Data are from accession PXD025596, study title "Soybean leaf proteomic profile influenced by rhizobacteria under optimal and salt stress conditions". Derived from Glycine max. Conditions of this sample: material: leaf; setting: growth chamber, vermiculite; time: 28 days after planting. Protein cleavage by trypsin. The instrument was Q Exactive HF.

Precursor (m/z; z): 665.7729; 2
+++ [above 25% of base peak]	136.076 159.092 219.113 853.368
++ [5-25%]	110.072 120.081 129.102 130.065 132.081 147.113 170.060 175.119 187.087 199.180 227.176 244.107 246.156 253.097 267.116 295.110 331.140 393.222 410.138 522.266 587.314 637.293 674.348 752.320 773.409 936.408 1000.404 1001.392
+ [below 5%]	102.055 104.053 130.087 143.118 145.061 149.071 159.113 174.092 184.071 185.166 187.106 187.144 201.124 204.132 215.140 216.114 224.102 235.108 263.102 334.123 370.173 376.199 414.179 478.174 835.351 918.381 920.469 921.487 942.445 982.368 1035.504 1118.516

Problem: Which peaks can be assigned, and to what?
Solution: {"175.119": "y_1 +R", "246.156": "y_2 +A", "393.222": "y_3 +F", "522.266": "y_4 +E", "637.293": "y_5 +D", "752.320": "y_6 +D", "853.368": "y_7 +T", "1000.404": "y_8 +M[Oxidation]", "145.061": "b_2 +SG", "331.140": "b_3 +W", "478.174": "b_4 +M[Oxidation]", "376.199": "y_3-NH3", "835.351": "y_7-H2O", "936.408": "y_8-CH4SO", "414.179": "b_4-CH4SO", "216.114": "internal-GW-CO", "219.113": "internal-FA", "244.107": "internal-GW", "334.123": "internal-WM[Oxidation]", "102.055": "Imm-E", "104.053": "Imm-M", "120.081": "Imm-F", "159.092": "Imm-W"}

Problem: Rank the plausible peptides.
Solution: SGWM[Oxidation]TDDEFAR
How sure: almost certain
Probably mixed in: YMDFVSPGSQAK/2 at m/z 665.31, with y_1 147.113, b_2 295.110, b_3 410.138, y_6 587.314, y_7 674.348, y_8 773.409, y_10 1035.504